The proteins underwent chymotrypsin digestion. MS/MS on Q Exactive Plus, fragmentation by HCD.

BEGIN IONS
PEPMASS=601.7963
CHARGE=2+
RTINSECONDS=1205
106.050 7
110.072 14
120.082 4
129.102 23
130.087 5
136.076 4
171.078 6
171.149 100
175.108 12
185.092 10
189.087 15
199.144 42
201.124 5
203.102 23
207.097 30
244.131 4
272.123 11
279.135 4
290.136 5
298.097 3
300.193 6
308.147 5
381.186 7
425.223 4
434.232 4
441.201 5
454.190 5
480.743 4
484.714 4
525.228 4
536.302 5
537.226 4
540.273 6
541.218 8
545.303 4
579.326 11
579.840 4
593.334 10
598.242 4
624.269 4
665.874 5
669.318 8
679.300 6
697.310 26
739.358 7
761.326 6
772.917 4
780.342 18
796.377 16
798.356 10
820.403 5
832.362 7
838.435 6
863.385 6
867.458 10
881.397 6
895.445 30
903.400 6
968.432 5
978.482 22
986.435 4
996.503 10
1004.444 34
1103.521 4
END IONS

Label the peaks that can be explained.
171.149 a(2); 199.144 b(2); 1004.444 y(10); 895.445 b(9); 207.097 y(2); 203.102 internal TT; 978.482 b(10)-18; 796.377 b(8); 189.087 y(2)-18; 110.072 imm H; 175.108 internal TT-28; 579.326 b(6); 185.092 internal TT-18; 996.503 b(10); 381.186 internal TAAH; 739.358 b(7); 106.050 y(1); 832.362 y(8); 300.193 b(3); 540.273 b(11)-18^2+; 903.400 y(9); 761.326 y(7); 308.147 y(3); 454.190 internal HC[+57.0215]GV; 290.136 y(3)-18; 201.124 internal VT; 1103.521 y(11); 986.435 y(10)-18; 244.131 internal TAA; 624.269 y(6); 298.097 internal HC[+57.0215]

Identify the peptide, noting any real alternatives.
VVTAAHC[+57.0215]GVTTS (firm, 99%)

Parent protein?
Chymotrypsinogen B (P00767, Bos taurus), residues 52 to 63; number of other genes with the same peptide: 1.

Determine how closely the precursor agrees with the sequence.
theoretical_mz=601.7953; error=+1.6 ppm.